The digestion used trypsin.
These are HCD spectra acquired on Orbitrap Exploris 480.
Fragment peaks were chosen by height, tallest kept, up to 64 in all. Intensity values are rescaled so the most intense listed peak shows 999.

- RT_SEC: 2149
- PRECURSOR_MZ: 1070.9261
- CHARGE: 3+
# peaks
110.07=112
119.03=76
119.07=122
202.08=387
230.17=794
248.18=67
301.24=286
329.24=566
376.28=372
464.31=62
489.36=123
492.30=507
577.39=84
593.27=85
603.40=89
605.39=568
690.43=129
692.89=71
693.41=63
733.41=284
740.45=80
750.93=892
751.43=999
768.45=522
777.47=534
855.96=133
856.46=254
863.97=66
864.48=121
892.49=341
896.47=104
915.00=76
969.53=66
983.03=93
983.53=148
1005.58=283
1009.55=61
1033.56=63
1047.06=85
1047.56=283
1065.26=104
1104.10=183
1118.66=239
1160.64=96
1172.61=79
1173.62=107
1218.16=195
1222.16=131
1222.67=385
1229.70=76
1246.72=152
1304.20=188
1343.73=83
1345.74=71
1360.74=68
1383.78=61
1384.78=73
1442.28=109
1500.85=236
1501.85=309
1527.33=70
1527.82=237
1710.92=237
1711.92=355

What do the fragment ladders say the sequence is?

Given a precursor m/z of 1070.9261 and a charge of 3+, the neutral mass equals 3209.756 Da.

The y ions, taken from the C-terminus, build up from water plus a proton (19.018):
y1 376.28: +357.26 = K(+229.16)
y2 489.36: +113.08 = L/I
y3 603.40: +114.04 = N
y4 690.43: +87.03 = S
y5 777.47: +87.04 = S
y6 892.49: +115.02 = D
y7 1005.58: +113.09 = L/I
y8 1118.66: +113.08 = L/I
y9 1246.72: +128.06 = Q
y10 1383.78: +137.06 = H
y? 1710.92: +327.14 = unidentified residues
The gap from the last y ion to the whole peptide (MH+) is 1499.84, which corresponds to unidentified residues

b-ion series, N-terminus onward, starting at 1.007 (a proton):
b1 329.24: +328.23 = V with the terminal +229.16
b2 492.30: +163.06 = Y
b3 605.39: +113.09 = L/I
b4 768.45: +163.06 = Y
b? 1500.85: +732.40 = unidentified residues

These singly charged ions give only part of the sequence: (tmt)-VYLY(732.40 Da)(327.14 Da)HQLLDSSNLK(tmt). L = Leu or Ile.

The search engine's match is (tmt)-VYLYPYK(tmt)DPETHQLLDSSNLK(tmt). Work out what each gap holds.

PYK(tmt)D accounts for the 732.40 gap (calc. 732.401).
PET accounts for the 327.14 gap (calc. 327.143).
Peptide mass: 3209.758 Da (calculated).

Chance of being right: 0.99
Peak annotations:
376.28: y1
489.36: y2
603.40: y3
690.43: y4
777.47: y5
892.49: y6
1005.58: y7
1118.66: y8
1246.72: y9
1383.78: y10
1710.92: y13
855.96: y13(2+)
1222.16: y17(2+)
329.24: b1
492.30: b2
605.39: b3
768.45: b4
693.41: b7(2+)
1500.85: b8
750.93: b8(2+)
863.97: b10(2+)
983.03: b12(2+)
1047.06: b13(2+)
1229.70: y9-17
301.24: a1
464.31: a2
577.39: a3
740.45: a4
1065.26: parent-17(3+)
593.27: int. PETHQ
733.41: int. PYK(tmt)D
110.07: immonium H
230.17: cleaved tag
751.43: b8(2+) 13C
856.46: y13(2+) 13C
864.48: b10(2+) 13C
983.53: b12(2+) 13C
1384.78: y10 13C
1501.85: b8 13C
1711.92: y13 13C